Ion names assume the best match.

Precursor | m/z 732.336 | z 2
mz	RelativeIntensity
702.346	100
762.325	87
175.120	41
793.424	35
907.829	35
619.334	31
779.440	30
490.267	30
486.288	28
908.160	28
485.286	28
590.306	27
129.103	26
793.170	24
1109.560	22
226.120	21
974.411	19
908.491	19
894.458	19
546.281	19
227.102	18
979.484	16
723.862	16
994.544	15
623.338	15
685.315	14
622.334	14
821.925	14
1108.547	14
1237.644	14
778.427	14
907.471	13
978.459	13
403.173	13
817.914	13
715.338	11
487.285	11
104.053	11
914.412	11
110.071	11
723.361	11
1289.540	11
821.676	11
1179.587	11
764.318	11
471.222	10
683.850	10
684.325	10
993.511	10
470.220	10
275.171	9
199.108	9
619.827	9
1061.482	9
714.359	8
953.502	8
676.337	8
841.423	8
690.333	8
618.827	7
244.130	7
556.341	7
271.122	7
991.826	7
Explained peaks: 175.120 (y1); 490.267 (y4); 702.346 (y6); 914.412 (y8); 1061.482 (y9); 403.173 (b3); 762.325 (b6); 974.411 (b8); 1289.540 (b11); 684.325 (y6-H2O); 685.315 (y6-NH3); 271.122 (b2-NH3); 104.053 (imm(M))
First choice: MRDFPDPDISDR
How sure: moderate
Could also be: -
Measured neutral mass: 1462.657 Da

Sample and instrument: Organism: Acididesulfobacillus acetoxydans. Proteins were proteolysed with trypsin. Measured on Orbitrap Exploris 480 (HCD).